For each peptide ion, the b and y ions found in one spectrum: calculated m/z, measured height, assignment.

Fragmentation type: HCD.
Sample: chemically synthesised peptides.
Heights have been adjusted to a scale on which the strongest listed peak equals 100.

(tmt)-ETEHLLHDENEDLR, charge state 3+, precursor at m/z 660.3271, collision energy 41
175.12 (30) y1
288.20 (93) y2
359.21 (11) b1
363.68 (54) b4(2+)
403.23 (4) y3
420.23 (7) b5(2+)
460.26 (14) b2
476.77 (1) b6(2+)
514.23 (6) y8(2+)
532.27 (1) y4
589.30 (100) b3
602.81 (4) b8(2+)
646.32 (8) y5
667.33 (1) b9(2+)
724.35 (1) b10(2+)
726.36 (56) b4
775.36 (18) y6
839.45 (17) b5
890.39 (25) y7
952.53 (7) b6
1027.44 (16) y8
1140.53 (7) y9
1253.61 (2) y10

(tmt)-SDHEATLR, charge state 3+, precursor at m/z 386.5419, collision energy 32
175.12 (29) y1
195.13 (1) y3(2+)
285.15 (27) b3(2+)
288.20 (7) y2
317.20 (3) b1
349.67 (11) b4(2+)
363.70 (3) y6(2+)
385.19 (5) b5(2+)
389.25 (16) y3
432.23 (100) b2
460.29 (49) y4
569.29 (22) b3
589.33 (38) y5

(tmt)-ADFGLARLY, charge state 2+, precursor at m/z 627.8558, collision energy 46
182.08 (7) y1
295.17 (6) y2
301.21 (14) b1
416.23 (59) b2
451.27 (4) y3
480.78 (4) b7(2+)
522.30 (4) y4
563.30 (26) b3
620.32 (100) b4
635.39 (3) y5
692.41 (6) y6
733.41 (38) b5
804.45 (14) b6
839.48 (38) y7
954.50 (3) y8

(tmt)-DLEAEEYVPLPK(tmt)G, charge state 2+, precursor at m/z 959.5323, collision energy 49
345.20 (100) b1
433.30 (12) y2
458.28 (28) b2
530.35 (53) y3
587.32 (67) b3
643.43 (4) y4
658.36 (32) b4
740.49 (3) y5
787.40 (44) b5
916.45 (32) b6
1079.51 (6) b7

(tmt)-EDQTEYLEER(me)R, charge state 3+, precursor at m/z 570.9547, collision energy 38
173.12 (92) y2(2+)
175.12 (100) y1
237.64 (74) y3(2+)
302.16 (9) y4(2+)
345.24 (13) y2
358.71 (16) y5(2+)
359.21 (27) b1
440.24 (96) y6(2+)
474.24 (100) b2
504.76 (9) y7(2+)
555.28 (15) y8(2+)
602.30 (72) b3
603.32 (27) y4
619.31 (76) y9(2+)
676.83 (26) y10(2+)
703.35 (48) b4
716.40 (9) y5
768.87 (25) b10(2+)
832.39 (92) b5
879.47 (7) y6
995.45 (29) b6
1008.51 (2) y7
1108.54 (8) b7
1109.56 (4) y8
1237.58 (11) b8
1366.62 (8) b9

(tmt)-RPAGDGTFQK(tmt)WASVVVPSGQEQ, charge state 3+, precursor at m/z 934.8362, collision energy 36
147.08 (60) y1
276.12 (22) y2
363.71 (39) b5(2+)
386.27 (50) b1
404.18 (4) y3
442.74 (2) b7(2+)
461.20 (5) y4
516.28 (3) b8(2+)
548.23 (4) y5
554.36 (2) b3
580.31 (4) b9(2+)
645.28 (60) y6
726.41 (61) b5
744.35 (7) y7
758.94 (27) b10(2+)
783.43 (2) b6
851.98 (23) b11(2+)
884.48 (1) b7
886.48 (1) y14(2+)
887.49 (38) b12(2+)
931.01 (100) b13(2+)
980.54 (97) b14(2+)
1030.08 (88) b15(2+)
1079.61 (28) b16(2+)
1159.61 (3) b9
1160.59 (2) y20(2+)
1200.17 (2) b19(2+)
1264.19 (1) b20(2+)

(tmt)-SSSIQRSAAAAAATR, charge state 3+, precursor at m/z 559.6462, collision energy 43
175.12 (94) y1
276.17 (11) y2
317.20 (9) b1
347.20 (8) y3
404.23 (14) b2
418.24 (19) y4
444.76 (20) b6(2+)
473.26 (19) y10(2+)
488.27 (4) b7(2+)
489.28 (27) y5
491.27 (71) b3
523.79 (5) b8(2+)
537.29 (7) y11(2+)
559.31 (43) b9(2+)
560.32 (100) y6
593.84 (5) y12(2+)
594.83 (62) b10(2+)
604.35 (47) b4
630.35 (94) b11(2+)
631.35 (52) y7
637.35 (8) y13(2+)
665.87 (65) b12(2+)
680.87 (13) y14(2+)
701.39 (25) b13(2+)
702.39 (30) y8
732.41 (17) b5
751.91 (18) b14(2+)
789.42 (51) y9

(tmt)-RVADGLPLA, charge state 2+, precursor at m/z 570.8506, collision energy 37
203.14 (13) y2
300.19 (52) y3
336.21 (53) b4(2+)
364.72 (27) b5(2+)
386.27 (3) b1
421.26 (62) b6(2+)
469.78 (100) b7(2+)
485.34 (5) b2
526.33 (28) b8(2+)
556.38 (1) b3
671.40 (12) b4
728.43 (14) b5
841.51 (38) b6

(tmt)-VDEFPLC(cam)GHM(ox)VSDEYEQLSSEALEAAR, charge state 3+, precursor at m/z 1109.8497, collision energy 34
175.12 (32) y1
246.16 (6) y2
317.19 (33) y3
329.24 (13) b1
444.27 (38) b2
446.24 (12) y4
559.32 (13) y5
573.31 (47) b3
630.36 (34) y6
642.82 (65) b9(2+)
716.33 (42) b10(2+)
720.38 (100) b4
733.86 (16) y13(2+)
759.40 (11) y7
817.43 (12) b5
846.43 (22) y8
866.90 (8) b13(2+)
899.41 (23) y16(2+)
930.51 (45) b6
933.46 (58) y9
1046.55 (47) y10
1090.54 (38) b7
1147.57 (74) b8
1174.61 (38) y11
1284.62 (12) b9
1303.65 (37) y12
1431.66 (10) b10
1466.71 (32) y13
1595.75 (28) y14
1710.78 (11) y15
1797.81 (37) y16
1896.88 (13) y17

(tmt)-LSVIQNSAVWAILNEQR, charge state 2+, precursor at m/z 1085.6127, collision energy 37
175.12 (24) y1
303.18 (45) y2
343.25 (63) b1
430.29 (85) b2
432.22 (9) y3
529.35 (100) b3
546.26 (16) y4
642.44 (56) b4
659.35 (20) y5
770.50 (31) b5
772.43 (13) y6
843.47 (20) y7
884.54 (22) b6
971.57 (17) b7
1029.55 (26) y8
1042.61 (28) b8
1128.62 (12) y9
1141.68 (35) b9
1199.65 (11) y10
1286.69 (13) y11
1327.76 (5) b10
1398.79 (7) b11
1400.73 (18) y12
1528.79 (16) y13
1641.87 (8) y14
1740.94 (3) y15
1827.97 (5) y16